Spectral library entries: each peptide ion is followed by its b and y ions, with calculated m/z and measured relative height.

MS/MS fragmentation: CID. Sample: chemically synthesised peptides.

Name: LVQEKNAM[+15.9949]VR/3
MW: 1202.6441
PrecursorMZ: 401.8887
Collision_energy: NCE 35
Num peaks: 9
213.160 21 b2
341.218 4 b3
367.703 3 y6^2
392.222 1 b7^2
421.223 1 y3
432.224 14 y7^2
492.260 1 y4
496.253 100 y8^2
545.787 9 y9^2

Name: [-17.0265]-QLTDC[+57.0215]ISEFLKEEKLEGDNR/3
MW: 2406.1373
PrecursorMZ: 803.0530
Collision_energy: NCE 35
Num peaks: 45
231.109 2 y4^2
289.162 20 y2
326.171 6 b3
352.172 1 y6^2
404.189 2 y3
416.220 5 y7^2
441.198 16 b4
461.210 14 y4
480.741 5 y8^2
545.262 7 y9^2
590.253 21 y5
601.229 13 b5
609.310 15 y10^2
659.821 9 b11^2
665.852 12 y11^2
703.337 37 y6
714.313 17 b6
724.342 10 b12^2
739.386 26 y12^2
788.864 12 b13^2
831.432 15 y7
847.423 100 y14^2
852.911 4 b14^2
903.965 20 y15^2
909.453 9 b15^2
930.387 9 b8
960.474 10 y8
973.974 7 b16^2
983.981 28 y16^2
1002.485 11 b17^2
1041.494 19 y17^2
1059.999 61 b18^2
1077.456 10 b9
1089.517 17 y9
1092.018 9 y18^2
1117.020 9 b19^2
1148.560 4 y19^2
1190.540 3 b10
1217.612 4 y10
1318.635 3 b11
1330.696 3 y11
1447.677 6 b12
1477.765 1 y12
1576.720 5 b13
1704.815 1 b14

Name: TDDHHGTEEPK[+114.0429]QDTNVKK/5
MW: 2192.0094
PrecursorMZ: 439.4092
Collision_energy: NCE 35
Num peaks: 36
147.113 2 y1
217.082 7 b2
275.208 3 y2
278.156 1 y7^3
295.187 38 y5^2
303.617 3 b5^2
332.109 8 b3
352.701 21 y6^2
373.816 1 b10^3
374.276 6 y3
382.652 3 b7^2
391.219 73 y9^3
416.730 100 y7^2
447.173 9 b8^2
454.529 19 b11^3
469.168 3 b4
477.248 2 y11^3
488.319 7 y4
510.930 3 y12^3
511.694 68 b9^2
529.937 18 y13^3
535.557 20 b13^3
537.799 9 y8^2
560.221 10 b10^2
569.240 30 b14^3
575.624 2 y14^3
586.325 10 y9^2
589.367 3 y5
606.227 1 b5
607.254 2 b15^3
621.310 1 y15^3
650.846 2 y10^2
704.394 1 y6
715.368 1 y11^2
893.338 1 b8
1022.381 3 b9

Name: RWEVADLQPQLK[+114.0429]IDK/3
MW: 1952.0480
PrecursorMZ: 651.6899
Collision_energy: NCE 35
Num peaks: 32
262.140 4 y2
286.153 2 b4^2
321.672 2 b5^2
343.188 2 b2
375.224 6 y3
379.185 6 b6^2
435.727 24 b7^2
472.230 7 b3
478.282 100 y7^2
499.756 7 b8^2
542.311 5 y8^2
548.283 5 b9^2
571.299 15 b4
598.854 7 y9^2
612.312 3 b10^2
617.362 12 y4
642.336 29 b5
668.854 3 b11^2
691.886 2 y11^2
730.446 11 y5
741.420 2 y12^2
757.363 68 b6
789.923 4 b12^2
805.941 5 y13^2
846.465 6 b13^2
858.504 9 y6
870.447 22 b7
898.981 2 y14^2
903.979 11 b14^2
955.557 100 y7
998.505 46 b8
1083.616 3 y8

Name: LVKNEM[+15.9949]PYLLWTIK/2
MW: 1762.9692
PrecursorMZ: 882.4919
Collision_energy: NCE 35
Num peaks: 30
260.197 1 y2
341.255 2 b3
361.245 8 y3
455.298 10 b4
496.250 2 b8^2
547.324 17 y4
584.340 11 b5
609.334 2 b10^2
660.408 14 y5
702.373 2 b11^2
712.368 3 y11^2
731.376 18 b6
752.897 2 b12^2
773.492 7 y6
776.416 100 y12^2
809.439 3 b13^2
825.950 18 y13^2
828.428 6 b7
936.555 2 y7
991.492 3 b8
1033.608 53 y8
1104.576 6 b9
1180.643 25 y9
1217.660 11 b10
1309.686 11 y10
1403.739 8 b11
1423.729 33 y11
1504.787 3 b12
1551.824 5 y12
1617.871 2 b13